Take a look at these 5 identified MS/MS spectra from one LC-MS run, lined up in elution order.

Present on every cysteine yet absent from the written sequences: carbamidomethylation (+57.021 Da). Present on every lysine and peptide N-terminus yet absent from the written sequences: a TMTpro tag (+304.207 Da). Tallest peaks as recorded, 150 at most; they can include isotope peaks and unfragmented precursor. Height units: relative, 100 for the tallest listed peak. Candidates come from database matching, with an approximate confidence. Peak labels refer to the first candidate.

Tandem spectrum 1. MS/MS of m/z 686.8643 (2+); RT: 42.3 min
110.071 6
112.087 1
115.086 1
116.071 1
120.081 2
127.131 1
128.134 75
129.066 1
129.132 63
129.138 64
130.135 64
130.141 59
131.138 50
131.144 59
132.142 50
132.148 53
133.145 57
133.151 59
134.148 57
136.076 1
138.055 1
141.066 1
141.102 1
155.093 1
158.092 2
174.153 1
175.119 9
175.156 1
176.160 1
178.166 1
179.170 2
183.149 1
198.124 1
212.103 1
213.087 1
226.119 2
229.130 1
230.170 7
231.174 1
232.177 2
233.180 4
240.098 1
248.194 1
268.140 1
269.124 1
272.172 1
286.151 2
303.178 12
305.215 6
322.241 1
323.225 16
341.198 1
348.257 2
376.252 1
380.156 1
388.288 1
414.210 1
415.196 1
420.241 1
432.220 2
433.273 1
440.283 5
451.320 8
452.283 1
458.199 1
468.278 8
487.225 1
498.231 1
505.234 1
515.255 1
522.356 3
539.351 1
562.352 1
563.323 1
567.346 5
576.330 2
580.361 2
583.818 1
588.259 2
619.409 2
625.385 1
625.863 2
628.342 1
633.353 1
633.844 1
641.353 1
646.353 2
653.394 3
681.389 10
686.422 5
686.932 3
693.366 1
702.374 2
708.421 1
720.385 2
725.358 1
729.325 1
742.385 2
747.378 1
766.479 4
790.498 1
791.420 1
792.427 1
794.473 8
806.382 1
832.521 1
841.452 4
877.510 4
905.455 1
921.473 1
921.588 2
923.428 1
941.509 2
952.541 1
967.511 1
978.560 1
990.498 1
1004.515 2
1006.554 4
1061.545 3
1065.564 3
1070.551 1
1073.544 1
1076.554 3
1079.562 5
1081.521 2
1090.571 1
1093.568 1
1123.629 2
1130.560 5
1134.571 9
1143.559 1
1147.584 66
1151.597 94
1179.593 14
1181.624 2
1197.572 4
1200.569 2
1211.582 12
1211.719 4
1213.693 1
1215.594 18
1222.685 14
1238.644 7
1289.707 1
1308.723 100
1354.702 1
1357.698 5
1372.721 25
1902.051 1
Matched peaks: 112.087 = imm R-NH3, 127.131 = reporter ion, 128.134 = reporter ion, 129.132 = reporter ion, 129.138 = reporter ion, 130.135 = reporter ion, 130.141 = reporter ion, 131.138 = reporter ion, 131.144 = reporter ion, 132.142 = reporter ion, 132.148 = reporter ion, 133.145 = reporter ion, 133.151 = reporter ion, 134.148 = reporter ion, 136.076 = imm Y, 158.092 = y1-NH3, 175.119 = y1, 286.151 = y2-NH3, 303.178 = y2, 305.215 = whole tag, 414.210 = y3-H2O, 415.196 = y3-NH3, 432.220 = y3, 440.283 = a1, 468.278 = b1, 515.255 = y4-CH4SO, 539.351 = a2, 567.346 = b2, 628.342 = y5-CH4SO, 653.394 = a3, 681.389 = b3, 742.385 = y6-CH4SO, 766.479 = a4, 794.473 = b4, 806.382 = y6, 841.452 = y7-CH4SO, 877.510 = b5-CH4SO, 905.455 = y7, 941.509 = b5, 1006.554 = b6-CH4SO, 1070.551 = b6, 1372.721 = prec
Best match: YVNLM[+15.9949]EQR
Certainty: 90%

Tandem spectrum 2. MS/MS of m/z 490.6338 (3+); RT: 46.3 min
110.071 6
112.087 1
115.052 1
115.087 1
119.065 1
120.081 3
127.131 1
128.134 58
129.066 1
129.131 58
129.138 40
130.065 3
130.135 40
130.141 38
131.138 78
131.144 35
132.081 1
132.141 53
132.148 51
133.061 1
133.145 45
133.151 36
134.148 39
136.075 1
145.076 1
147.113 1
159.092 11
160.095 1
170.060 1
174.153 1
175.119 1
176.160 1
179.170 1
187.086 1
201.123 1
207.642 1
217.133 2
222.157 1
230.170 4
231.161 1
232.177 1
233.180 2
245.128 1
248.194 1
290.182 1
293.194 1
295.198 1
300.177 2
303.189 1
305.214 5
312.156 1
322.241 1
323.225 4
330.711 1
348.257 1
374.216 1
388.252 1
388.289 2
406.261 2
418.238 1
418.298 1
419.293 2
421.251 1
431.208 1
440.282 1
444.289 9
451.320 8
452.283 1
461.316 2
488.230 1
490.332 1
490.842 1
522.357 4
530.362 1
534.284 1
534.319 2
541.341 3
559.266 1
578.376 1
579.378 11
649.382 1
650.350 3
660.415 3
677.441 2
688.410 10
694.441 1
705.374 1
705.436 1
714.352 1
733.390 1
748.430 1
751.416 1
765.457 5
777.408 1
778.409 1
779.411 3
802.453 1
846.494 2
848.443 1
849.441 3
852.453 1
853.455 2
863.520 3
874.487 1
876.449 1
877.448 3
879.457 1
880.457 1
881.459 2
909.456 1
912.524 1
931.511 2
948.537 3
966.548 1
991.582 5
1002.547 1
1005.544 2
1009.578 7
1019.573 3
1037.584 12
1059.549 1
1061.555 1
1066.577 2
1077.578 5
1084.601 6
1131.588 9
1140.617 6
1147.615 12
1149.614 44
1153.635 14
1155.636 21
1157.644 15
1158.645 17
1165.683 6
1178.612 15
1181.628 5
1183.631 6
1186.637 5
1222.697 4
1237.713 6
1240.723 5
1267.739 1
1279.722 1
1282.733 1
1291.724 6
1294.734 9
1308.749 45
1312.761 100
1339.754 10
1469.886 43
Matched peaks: 112.087 = imm R-NH3, 120.081 = imm F, 127.131 = reporter ion, 128.134 = reporter ion, 129.131 = reporter ion, 129.138 = reporter ion, 130.135 = reporter ion, 130.141 = reporter ion, 131.138 = reporter ion, 131.144 = reporter ion, 132.141 = reporter ion, 132.148 = reporter ion, 133.145 = reporter ion, 133.151 = reporter ion, 134.148 = reporter ion, 159.092 = imm W, 160.095 = imm W iso1, 231.161 = b1++, 305.214 = whole tag, 451.320 = y1, 461.316 = b1, 522.357 = y2, 541.341 = b2-NH3, 579.378 = y3, 677.441 = a3, 688.410 = b3-NH3, 705.436 = b3, 748.430 = y4-NH3, 765.457 = y4, 874.487 = b4-NH3, 912.524 = y5, 931.511 = b5-NH3, 948.537 = b5, 991.582 = a6, 1002.547 = b6-NH3, 1009.578 = y6, 1019.573 = b6, 1469.886 = prec
Best match: RPFWGAK
Certainty: 90%

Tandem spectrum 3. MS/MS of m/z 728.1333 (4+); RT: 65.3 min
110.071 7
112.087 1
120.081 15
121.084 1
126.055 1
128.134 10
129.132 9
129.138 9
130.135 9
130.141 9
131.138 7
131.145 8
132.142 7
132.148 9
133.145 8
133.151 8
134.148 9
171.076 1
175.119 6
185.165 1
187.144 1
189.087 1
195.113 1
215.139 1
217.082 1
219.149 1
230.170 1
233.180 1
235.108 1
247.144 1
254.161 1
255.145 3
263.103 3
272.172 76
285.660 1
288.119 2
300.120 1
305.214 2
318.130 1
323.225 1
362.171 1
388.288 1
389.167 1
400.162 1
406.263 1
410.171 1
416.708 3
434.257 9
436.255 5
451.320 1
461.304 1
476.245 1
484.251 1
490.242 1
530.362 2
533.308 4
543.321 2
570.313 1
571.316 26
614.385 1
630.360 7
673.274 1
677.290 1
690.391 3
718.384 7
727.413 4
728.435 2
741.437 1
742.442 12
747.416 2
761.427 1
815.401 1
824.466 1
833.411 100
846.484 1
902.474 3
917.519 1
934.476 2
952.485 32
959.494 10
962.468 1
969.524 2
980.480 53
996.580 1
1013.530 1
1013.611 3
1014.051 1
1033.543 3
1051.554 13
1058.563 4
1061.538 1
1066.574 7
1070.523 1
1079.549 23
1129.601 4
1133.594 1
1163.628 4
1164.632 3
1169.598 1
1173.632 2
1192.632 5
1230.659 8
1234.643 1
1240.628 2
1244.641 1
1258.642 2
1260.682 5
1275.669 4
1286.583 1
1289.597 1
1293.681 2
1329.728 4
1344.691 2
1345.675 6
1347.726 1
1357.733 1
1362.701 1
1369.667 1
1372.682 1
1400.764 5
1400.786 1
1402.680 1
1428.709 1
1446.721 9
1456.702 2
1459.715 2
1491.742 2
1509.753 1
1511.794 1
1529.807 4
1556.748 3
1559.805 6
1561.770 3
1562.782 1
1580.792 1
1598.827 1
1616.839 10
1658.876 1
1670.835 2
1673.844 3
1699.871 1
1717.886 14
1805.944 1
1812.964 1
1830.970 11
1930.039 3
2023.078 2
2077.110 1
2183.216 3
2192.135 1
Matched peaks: 110.071 = imm H, 112.087 = imm R-NH3, 120.081 = imm F, 121.084 = imm F iso1, 128.134 = reporter ion, 129.132 = reporter ion, 129.138 = reporter ion, 130.135 = reporter ion, 130.141 = reporter ion, 131.138 = reporter ion, 131.145 = reporter ion, 132.142 = reporter ion, 132.148 = reporter ion, 133.145 = reporter ion, 133.151 = reporter ion, 134.148 = reporter ion, 171.076 = TS-H2O internal, 175.119 = y1, 187.144 = LT-CO internal, 189.087 = TS internal, 215.139 = LT internal, 217.082 = SE internal, 219.149 = FV-CO internal, 235.108 = FD-CO internal, 247.144 = FV internal, 254.161 = y2-H2O, 255.145 = y2-NH3, 263.103 = FD internal, 272.172 = y2, 288.119 = SEA internal, 300.120 = TSE-H2O internal, 305.214 = whole tag, 318.130 = TSE internal, 362.171 = DFV internal, 389.167 = TSEA internal, 400.162 = HFD internal, 406.263 = a1, 410.171 = FDF internal, 434.257 = b1, 484.251 = y4, 530.362 = PK internal, 543.321 = a2, 571.316 = b2, 690.391 = a3, 718.384 = b3, 742.442 = PKPD internal, 747.416 = GCPK internal, 815.401 = b4-H2O, 833.411 = b4, 952.485 = a5, 962.468 = b5-H2O, 980.480 = b5, 996.580 = y6-NH3, 1013.611 = y6, 1051.554 = a6, 1061.538 = b6-H2O, 1079.549 = b6, 1164.632 = a7, 1173.632 = y7, 1192.632 = b7, 1230.659 = y8, 1275.669 = b8-H2O, 1293.681 = b8, 1329.728 = y9, 1362.701 = b9-H2O, 1400.764 = y10, 1491.742 = b10-H2O, 1509.753 = b10, 1511.794 = y11-H2O, 1529.807 = y11, 1580.792 = b11, 1598.827 = y12-H2O, 1616.839 = y12, 1699.871 = y13-H2O, 1717.886 = y13, 1812.964 = y14-H2O, 1830.970 = y14, 1930.039 = y15, 2077.110 = y16, 2192.135 = y17
Best match: EHFDFVLTSEAVGCPKPDPR
Certainty: 99%

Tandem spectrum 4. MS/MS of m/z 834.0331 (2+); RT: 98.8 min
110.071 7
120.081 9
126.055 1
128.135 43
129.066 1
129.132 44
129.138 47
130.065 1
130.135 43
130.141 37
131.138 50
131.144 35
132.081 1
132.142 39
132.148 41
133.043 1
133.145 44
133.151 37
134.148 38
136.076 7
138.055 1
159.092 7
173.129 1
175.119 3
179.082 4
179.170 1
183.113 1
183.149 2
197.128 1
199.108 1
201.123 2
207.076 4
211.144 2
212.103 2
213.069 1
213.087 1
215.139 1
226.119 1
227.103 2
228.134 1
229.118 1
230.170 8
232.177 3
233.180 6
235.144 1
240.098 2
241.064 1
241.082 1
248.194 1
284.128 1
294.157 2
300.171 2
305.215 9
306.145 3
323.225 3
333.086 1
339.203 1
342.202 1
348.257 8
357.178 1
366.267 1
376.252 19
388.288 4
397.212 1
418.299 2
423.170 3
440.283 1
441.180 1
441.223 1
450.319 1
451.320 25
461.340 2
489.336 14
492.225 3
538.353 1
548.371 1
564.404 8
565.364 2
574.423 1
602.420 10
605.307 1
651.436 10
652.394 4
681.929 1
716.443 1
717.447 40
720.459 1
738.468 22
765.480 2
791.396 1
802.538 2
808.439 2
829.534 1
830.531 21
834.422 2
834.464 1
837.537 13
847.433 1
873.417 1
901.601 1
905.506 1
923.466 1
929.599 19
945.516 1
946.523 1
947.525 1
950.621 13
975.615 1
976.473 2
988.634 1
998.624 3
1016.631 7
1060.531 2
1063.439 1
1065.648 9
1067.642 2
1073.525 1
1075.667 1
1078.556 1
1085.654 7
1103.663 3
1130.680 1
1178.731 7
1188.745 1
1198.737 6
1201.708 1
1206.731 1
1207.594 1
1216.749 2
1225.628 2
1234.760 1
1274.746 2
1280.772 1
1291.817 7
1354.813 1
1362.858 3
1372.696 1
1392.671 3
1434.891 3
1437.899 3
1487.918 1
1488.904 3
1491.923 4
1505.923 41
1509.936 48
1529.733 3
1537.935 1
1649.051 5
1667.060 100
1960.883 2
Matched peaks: 128.135 = reporter ion, 129.132 = reporter ion, 129.138 = reporter ion, 130.135 = reporter ion, 130.141 = reporter ion, 131.138 = reporter ion, 131.144 = reporter ion, 132.142 = reporter ion, 132.148 = reporter ion, 133.145 = reporter ion, 133.151 = reporter ion, 134.148 = reporter ion, 173.129 = SL-CO internal, 183.113 = SL-H2O internal, 201.123 = SL internal, 229.118 = LD internal, 305.215 = whole tag, 342.202 = LLD internal, 348.257 = a1, 376.252 = b1, 451.320 = y1, 461.340 = a2, 489.336 = b2, 564.404 = y2, 574.423 = a3, 602.420 = b3, 651.436 = y3, 717.447 = b4, 720.459 = y4-H2O, 738.468 = y4, 802.538 = a5, 830.531 = b5, 837.537 = y5, 901.601 = a6, 929.599 = b6, 950.621 = y6, 988.634 = a7, 998.624 = b7-H2O, 1016.631 = b7, 1065.648 = y7, 1075.667 = a8, 1085.654 = b8-H2O, 1103.663 = b8, 1178.731 = y8, 1188.745 = a9, 1198.737 = b9-H2O, 1216.749 = b9, 1291.817 = y9, 1667.060 = prec
Best match: ALLDIVSSLK
Certainty: 99%

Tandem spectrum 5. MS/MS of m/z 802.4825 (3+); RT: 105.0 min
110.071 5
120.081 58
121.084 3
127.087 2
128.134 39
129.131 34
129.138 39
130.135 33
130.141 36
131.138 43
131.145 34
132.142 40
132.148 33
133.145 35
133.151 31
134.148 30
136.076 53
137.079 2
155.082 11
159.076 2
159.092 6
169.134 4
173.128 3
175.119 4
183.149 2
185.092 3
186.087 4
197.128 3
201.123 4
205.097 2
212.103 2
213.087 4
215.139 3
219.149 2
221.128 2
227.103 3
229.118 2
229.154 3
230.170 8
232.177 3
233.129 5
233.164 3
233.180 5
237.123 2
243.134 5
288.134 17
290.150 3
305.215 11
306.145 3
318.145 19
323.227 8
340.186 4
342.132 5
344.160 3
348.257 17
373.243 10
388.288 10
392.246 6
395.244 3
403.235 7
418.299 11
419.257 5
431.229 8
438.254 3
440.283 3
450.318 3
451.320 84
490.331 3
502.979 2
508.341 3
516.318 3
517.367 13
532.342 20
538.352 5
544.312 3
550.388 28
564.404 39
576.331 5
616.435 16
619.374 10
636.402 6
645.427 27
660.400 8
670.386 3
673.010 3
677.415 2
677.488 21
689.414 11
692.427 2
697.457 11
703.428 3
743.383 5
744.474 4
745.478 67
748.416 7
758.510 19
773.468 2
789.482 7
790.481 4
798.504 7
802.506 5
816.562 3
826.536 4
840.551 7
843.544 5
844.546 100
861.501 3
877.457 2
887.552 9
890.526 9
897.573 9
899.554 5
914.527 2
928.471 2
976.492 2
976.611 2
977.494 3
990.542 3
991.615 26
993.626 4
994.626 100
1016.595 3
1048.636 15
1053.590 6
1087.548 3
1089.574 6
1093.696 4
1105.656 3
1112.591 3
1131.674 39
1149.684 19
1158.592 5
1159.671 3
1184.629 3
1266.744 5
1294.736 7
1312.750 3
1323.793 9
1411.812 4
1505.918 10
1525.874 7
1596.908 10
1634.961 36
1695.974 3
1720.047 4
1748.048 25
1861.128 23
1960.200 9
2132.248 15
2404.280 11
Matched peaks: 120.081 = imm F, 121.084 = imm F iso1, 127.087 = PG-CO internal, 128.134 = reporter ion, 129.131 = reporter ion, 129.138 = reporter ion, 130.135 = reporter ion, 130.141 = reporter ion, 131.138 = reporter ion, 131.145 = reporter ion, 132.142 = reporter ion, 132.148 = reporter ion, 133.145 = reporter ion, 133.151 = reporter ion, 134.148 = reporter ion, 136.076 = imm Y, 137.079 = imm Y iso1, 155.082 = PG internal, 159.076 = GT internal, 169.134 = VP-CO internal, 197.128 = VP internal, 201.123 = VE-CO internal, 205.097 = FG internal, 229.118 = VE internal, 288.134 = FGT-H2O internal, 305.215 = whole tag, 306.145 = FGT internal, 318.145 = PGY internal, 418.299 = b1, 431.229 = PGYL internal, 451.320 = y1, 517.367 = b2, 544.312 = PGYLL internal, 564.404 = y2, 616.435 = b3, 677.488 = y3, 745.478 = b4, 826.536 = b5-H2O, 840.551 = y4, 844.546 = b5, 897.573 = y5, 991.615 = b6, 994.626 = y6, 1048.636 = b7, 1093.696 = y7, 1131.674 = b8-H2O, 1149.684 = b8, 1294.736 = b9-H2O, 1312.750 = b9, 1411.812 = b10
Best match: LVVEVFGTYVPGYLLK
Certainty: 99%

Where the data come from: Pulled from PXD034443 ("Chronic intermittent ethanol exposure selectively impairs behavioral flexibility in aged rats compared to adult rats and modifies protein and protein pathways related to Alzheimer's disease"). Material from Rattus norvegicus was analysed. The peptides result from digestion with trypsin. Instrument | Q Exactive HF.